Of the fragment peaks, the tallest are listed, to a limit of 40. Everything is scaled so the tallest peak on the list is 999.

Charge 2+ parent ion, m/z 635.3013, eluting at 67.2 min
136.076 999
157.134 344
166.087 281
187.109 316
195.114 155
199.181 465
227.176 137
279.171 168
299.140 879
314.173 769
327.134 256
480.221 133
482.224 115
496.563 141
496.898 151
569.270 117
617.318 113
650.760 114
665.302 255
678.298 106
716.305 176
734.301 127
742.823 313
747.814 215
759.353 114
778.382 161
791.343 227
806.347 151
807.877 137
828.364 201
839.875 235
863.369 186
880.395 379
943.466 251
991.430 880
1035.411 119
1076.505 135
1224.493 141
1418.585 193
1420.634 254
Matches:
1. YYVDHQGQLF, probability 0.99
Elemental formula: C60H80N14O17
Calculated monoisotopic mass: 1268.5826 Da
Mass error: +4.3 ppm
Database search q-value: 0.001
Organism: Homo sapiens
Residues whose order the peaks leave open: V3-Q6
Peak assignments: y1 166.087; y2 279.171; y8 943.466; b2 327.134; b6 806.347; b7 863.369; b8 991.430; a2 299.140; internal-VDHQ 480.221; Y immonium 136.076

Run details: Sample from Homo sapiens. Conditions of this sample: extract: MHC class I immunoprecipitated peptides. No protease digestion was performed before the peptides were measured. Instrument | orbitrap.